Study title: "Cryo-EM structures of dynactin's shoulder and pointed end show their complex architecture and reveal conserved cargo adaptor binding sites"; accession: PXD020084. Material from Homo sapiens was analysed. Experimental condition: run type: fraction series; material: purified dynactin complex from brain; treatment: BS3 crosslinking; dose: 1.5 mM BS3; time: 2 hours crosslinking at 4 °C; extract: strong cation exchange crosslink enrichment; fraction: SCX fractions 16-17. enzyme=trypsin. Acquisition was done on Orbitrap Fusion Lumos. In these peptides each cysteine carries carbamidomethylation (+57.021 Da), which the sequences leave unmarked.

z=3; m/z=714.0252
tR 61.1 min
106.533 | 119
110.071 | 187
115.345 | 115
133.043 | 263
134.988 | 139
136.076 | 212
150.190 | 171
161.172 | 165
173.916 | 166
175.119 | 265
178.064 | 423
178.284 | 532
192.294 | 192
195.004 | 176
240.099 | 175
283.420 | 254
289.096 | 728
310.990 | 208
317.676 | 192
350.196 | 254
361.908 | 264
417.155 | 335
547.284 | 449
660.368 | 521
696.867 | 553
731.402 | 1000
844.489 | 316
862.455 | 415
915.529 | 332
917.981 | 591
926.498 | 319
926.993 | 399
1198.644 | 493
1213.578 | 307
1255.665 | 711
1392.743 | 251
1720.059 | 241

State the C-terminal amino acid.
Arginine (R)

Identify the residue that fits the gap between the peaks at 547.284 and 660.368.
With a residue mass of 113.084, leucine or isoleucine (L/I) matches the gap of 113.084.

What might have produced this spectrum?
* CQQALFHGPGEALALTEAAR	99%

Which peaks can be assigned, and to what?
175.119 y1, 547.284 y5, 660.368 y6, 731.402 y7, 844.489 y8, 915.529 y9, 1198.644 y12, 1255.665 y13, 696.867 y14++, 862.455 y17++, 926.498 y18++, 289.096 b2, 417.155 b3, 917.981 y18-NH3++, 133.043 a1, 110.071 immonium H, 926.993 y18++ isotope